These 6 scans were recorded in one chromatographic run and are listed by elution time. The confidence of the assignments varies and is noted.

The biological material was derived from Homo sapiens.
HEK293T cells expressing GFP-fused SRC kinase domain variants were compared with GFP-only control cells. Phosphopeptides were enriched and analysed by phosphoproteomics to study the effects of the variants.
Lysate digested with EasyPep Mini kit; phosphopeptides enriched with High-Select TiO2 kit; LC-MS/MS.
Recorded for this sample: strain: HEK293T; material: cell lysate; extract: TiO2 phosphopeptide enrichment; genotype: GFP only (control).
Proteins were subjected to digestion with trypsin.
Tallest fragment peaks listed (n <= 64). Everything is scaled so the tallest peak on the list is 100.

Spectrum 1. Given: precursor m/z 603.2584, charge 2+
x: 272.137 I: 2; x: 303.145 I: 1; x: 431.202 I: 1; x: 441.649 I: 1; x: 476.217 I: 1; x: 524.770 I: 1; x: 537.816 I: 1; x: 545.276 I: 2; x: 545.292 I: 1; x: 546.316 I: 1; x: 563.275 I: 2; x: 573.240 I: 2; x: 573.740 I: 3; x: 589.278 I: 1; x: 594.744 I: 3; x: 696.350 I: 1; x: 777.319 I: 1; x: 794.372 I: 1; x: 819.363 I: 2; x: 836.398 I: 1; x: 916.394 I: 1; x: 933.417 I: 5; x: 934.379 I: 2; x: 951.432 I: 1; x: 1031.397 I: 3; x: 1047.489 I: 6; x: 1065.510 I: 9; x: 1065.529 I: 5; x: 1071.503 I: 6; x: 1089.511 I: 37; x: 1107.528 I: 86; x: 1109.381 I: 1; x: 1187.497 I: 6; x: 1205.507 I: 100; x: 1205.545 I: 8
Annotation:
* 272.137 = b2
* 476.217 = y8-H3PO4(2+)
* 594.744 = p-NH3(2+)
* 696.350 = y5
* 836.398 = y7-H3PO4
* 933.417 = b8-H3PO4
* 934.379 = y7
* 951.432 = y8-H3PO4
* 1031.397 = b8
* 1205.507 = p
Candidates, best first:
1) RDS[+79.9663]ASYRDR	70%
2) RDSAS[+79.9663]YRDR	20%
These differ only in where the modification sits.

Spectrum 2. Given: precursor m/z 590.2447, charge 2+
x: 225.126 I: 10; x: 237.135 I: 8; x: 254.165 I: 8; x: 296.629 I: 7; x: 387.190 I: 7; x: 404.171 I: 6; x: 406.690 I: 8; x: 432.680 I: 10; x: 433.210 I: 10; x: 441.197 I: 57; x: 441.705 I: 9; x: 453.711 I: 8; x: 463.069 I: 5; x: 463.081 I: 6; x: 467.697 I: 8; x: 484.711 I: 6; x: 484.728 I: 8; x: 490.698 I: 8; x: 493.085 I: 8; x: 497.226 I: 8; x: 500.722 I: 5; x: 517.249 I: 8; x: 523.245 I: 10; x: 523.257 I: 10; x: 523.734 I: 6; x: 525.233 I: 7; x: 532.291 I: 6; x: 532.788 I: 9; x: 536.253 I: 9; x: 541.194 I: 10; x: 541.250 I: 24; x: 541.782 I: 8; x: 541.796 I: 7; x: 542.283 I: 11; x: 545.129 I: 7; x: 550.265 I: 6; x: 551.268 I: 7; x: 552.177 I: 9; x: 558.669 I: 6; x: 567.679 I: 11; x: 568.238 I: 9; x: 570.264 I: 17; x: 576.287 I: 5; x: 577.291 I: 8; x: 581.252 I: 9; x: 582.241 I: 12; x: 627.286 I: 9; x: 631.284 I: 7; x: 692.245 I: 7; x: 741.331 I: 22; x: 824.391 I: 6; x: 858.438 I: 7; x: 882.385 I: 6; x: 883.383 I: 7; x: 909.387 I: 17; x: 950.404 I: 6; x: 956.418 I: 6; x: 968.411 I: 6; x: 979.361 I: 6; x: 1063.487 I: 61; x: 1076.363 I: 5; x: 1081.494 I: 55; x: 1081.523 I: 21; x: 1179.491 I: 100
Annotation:
* 406.690 = y7(2+)
* 433.210 = y3
* 441.197 = y8-H3PO4(2+)
* 484.711 = y9-H3PO4(2+)
* 541.250 = p-H3PO4(2+)
* 570.264 = y4
* 627.286 = y5
* 741.331 = y6
* 968.411 = y9-H3PO4
* 979.361 = y8
* 1179.491 = p
Candidates, best first:
1) LSS[+79.9663]ANGHEER	95%
Bond coverage: 6 of 9
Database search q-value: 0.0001
Order taken from the database: L1-S2, E8-R10

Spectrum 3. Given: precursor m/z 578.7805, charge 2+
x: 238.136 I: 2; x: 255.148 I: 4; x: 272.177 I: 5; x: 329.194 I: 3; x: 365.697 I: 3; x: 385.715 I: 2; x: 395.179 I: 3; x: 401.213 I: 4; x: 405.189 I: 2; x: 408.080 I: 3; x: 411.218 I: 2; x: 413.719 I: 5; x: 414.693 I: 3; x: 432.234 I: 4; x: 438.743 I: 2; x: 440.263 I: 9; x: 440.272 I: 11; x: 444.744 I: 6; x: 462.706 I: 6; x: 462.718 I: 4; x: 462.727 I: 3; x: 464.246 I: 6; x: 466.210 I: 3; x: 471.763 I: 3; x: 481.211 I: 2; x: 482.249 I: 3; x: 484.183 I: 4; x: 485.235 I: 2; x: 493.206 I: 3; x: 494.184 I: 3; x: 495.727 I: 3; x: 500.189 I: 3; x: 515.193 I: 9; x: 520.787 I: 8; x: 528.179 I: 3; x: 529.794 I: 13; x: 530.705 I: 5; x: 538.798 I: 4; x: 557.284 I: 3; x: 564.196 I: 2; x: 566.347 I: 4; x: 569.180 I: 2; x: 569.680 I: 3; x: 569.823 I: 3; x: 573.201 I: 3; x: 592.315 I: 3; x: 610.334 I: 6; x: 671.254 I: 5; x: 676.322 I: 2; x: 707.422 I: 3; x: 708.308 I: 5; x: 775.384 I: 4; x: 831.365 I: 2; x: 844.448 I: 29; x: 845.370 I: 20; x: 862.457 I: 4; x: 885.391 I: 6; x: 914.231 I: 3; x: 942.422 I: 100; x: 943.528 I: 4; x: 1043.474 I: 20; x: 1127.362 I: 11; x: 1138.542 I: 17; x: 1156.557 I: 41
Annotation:
* 255.148 = y2-NH3
* 272.177 = y2
* 440.263 = y4
* 462.706 = y8-H2O(2+)
* 529.794 = p-H3PO4(2+)
* 610.334 = y6-H3PO4
* 671.254 = int(PHT[+79.9663]SPA)
* 708.308 = y6
* 844.448 = y8-H3PO4
* 845.370 = y7
* 885.391 = b8
* 942.422 = y8
* 1043.474 = y9
* 1156.557 = p
Candidates, best first:
1) ITPHT[+79.9663]SPAPR	75%
2) ITPHTS[+79.9663]PAPR	25%
These differ only in where the modification sits.

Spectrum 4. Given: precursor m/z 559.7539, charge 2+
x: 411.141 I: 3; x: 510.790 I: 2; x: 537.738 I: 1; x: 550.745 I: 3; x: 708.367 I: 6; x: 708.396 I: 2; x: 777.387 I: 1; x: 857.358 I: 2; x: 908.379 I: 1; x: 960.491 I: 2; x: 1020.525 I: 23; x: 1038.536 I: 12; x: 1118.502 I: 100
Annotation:
* 411.141 = b3
* 550.745 = p-H2O(2+)
* 708.367 = y6
* 777.387 = y7-H3PO4
* 857.358 = y7-H2O
* 1118.502 = p
Candidates, best first:
1) SRS[+79.9663]PFSTTR	85%
2) none of these	15%
Bond coverage: 1 of 8
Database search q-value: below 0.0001
Order taken from the database: S1-S3, P4-R9

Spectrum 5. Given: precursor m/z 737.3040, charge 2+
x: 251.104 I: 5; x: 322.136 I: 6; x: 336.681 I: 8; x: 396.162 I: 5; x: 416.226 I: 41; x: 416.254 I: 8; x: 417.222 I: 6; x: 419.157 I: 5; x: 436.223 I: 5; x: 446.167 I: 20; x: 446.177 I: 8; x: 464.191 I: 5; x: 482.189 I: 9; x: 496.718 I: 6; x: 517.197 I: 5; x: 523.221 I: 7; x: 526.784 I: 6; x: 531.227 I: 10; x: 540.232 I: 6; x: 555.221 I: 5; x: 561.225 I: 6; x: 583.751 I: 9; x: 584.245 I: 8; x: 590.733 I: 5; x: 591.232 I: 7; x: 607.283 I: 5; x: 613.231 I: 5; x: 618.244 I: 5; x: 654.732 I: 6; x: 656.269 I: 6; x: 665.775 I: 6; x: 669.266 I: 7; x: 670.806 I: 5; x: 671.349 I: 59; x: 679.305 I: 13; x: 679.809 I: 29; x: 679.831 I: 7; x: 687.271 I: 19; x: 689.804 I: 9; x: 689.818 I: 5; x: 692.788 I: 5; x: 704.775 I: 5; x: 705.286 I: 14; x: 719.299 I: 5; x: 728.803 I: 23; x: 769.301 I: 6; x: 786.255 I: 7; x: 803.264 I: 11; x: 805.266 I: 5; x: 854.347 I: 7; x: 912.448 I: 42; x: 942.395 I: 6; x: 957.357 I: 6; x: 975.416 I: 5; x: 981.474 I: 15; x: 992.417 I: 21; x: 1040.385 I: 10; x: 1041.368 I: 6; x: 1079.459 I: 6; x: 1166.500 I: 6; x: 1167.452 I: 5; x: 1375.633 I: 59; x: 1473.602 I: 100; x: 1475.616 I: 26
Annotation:
* 416.226 = y4
* 482.189 = b5
* 496.718 = y10(2+)
* 531.227 = y11-H2O(2+)
* 540.232 = y11(2+)
* 561.225 = b6-H2O
* 583.751 = y12(2+)
* 618.244 = b7-H2O
* 656.269 = y13-H2O(2+)
* 671.349 = y7
* 705.286 = b8-H3PO4
* 728.803 = p-NH3(2+)
* 803.264 = b8
* 981.474 = y11-H3PO4
* 992.417 = y10
* 1040.385 = b11-H2O
* 1079.459 = y11
* 1166.500 = y12
* 1473.602 = p
Candidates, best first:
1) SGYSSPGS[+79.9663]PGTPGSR	65%
2) SGYSS[+79.9663]PGSPGTPGSR	25%
These differ only in where the modification sits.

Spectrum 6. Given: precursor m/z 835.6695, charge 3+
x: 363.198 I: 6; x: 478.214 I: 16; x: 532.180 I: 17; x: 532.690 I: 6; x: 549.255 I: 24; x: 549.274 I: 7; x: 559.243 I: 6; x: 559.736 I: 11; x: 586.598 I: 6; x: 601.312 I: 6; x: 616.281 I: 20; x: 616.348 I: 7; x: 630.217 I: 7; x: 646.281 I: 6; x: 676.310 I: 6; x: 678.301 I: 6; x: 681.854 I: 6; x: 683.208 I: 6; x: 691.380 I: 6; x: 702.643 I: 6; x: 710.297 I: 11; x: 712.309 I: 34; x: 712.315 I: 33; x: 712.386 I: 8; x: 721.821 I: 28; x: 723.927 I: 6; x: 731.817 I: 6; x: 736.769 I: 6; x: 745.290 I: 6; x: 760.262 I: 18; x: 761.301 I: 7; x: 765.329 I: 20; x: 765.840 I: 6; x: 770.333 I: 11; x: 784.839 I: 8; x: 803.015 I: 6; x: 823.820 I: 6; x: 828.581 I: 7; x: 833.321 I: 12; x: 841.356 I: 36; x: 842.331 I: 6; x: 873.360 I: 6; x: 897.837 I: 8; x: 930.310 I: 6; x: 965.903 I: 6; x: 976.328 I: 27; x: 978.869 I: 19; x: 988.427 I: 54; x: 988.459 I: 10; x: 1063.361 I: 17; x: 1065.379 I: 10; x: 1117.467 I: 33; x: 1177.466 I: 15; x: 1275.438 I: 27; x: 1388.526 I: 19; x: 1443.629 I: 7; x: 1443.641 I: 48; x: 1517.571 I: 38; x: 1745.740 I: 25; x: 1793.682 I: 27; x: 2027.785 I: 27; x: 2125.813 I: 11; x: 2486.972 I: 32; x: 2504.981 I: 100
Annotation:
* 478.214 = y4
* 532.180 = b9(2+)
* 549.255 = y5
* 559.243 = y9(2+)
* 712.315 = y6
* 721.821 = y12(2+)
* 760.262 = b6
* 765.329 = y13(2+)
* 803.015 = p-H3PO4(3+)
* 823.820 = b14-H2O(2+)
* 841.356 = y7
* 976.328 = b8
* 978.869 = b16(2+)
* 988.427 = y8
* 1063.361 = b9
* 1117.467 = y9
* 1275.438 = b11
* 1388.526 = b12
* 1517.571 = b13
* 1745.740 = y15
* 1793.682 = b15
* 2027.785 = b17
* 2504.981 = p
Candidates, best first:
1) KDSEGY[+79.9663]SESPDLEFEYADTDK	80%
2) KDS[+79.9663]EGYSESPDLEFEYADTDK	15%
These differ only in where the modification sits.